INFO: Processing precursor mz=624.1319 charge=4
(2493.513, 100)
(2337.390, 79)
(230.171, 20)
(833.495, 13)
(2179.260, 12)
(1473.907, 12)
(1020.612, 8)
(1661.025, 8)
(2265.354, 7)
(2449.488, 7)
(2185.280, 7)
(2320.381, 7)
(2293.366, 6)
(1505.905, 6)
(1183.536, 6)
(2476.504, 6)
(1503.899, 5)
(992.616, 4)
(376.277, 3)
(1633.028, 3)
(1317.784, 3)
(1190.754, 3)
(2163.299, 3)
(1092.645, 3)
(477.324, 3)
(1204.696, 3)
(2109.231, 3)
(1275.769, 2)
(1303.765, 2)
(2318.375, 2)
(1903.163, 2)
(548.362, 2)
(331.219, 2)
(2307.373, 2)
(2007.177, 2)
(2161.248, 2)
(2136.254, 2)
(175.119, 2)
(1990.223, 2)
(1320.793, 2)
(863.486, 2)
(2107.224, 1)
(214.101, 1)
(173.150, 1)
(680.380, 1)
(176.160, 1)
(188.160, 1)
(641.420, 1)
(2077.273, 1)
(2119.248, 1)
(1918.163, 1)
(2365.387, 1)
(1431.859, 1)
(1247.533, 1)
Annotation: 376.277 y1, 477.324 y2, 548.362 y3, 833.495 y6, 1190.754 y7, 1473.907 y10, 2163.299 y15, 331.219 b1, 1020.612 b6, 1204.696 b8, 1303.765 b9, 1661.025 b10, 992.616 a6, 1275.769 a9, 1633.028 a10, 2493.513 parent, 230.171 whole tag
Interpretation: [+229.1629]-TSSGTK[+229.1629]PSVK[+229.1629]PTSATK[+229.1629] [very high]
Modifications: a TMT 6/10/11-plex tag on the N-terminus, a TMT 6/10/11-plex tag on K6, a TMT 6/10/11-plex tag on K10 and a TMT 6/10/11-plex tag on K16
Calculated mass: 2492.4985 Da
Precursor mass error: -0.0 ppm
Share of listed intensity explained: 50%
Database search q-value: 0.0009
From protein: Zinc finger protein 638 (ZNF638, Q14966)
Protein positions: 612-627
Neutral mass: 2492.498 Da
Residues the ladder does not order: S2-K6, P7-S8, P11-S13

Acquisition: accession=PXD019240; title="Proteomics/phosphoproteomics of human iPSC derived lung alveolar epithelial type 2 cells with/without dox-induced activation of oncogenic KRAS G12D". The sample analysed here came from Homo sapiens. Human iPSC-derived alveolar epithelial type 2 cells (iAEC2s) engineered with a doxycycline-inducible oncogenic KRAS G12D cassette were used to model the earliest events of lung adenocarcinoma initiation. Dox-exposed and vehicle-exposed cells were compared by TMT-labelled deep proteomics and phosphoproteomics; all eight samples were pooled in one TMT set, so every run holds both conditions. Recorded for this sample: strain: iPSC line with NKX2-1 GFP and SFTPC tdTomato reporters; material: iPSC-derived alveolar epithelial type 2 cells; genotype: doxycycline-inducible KRAS G12D in AAVS1; extract: whole proteome; tmt mix: doxycycline vs vehicle. For digestion, trypsin was used. Acquired on Q Exactive HF-X. The software merged each recognised isotope cluster into one peak at charge 1.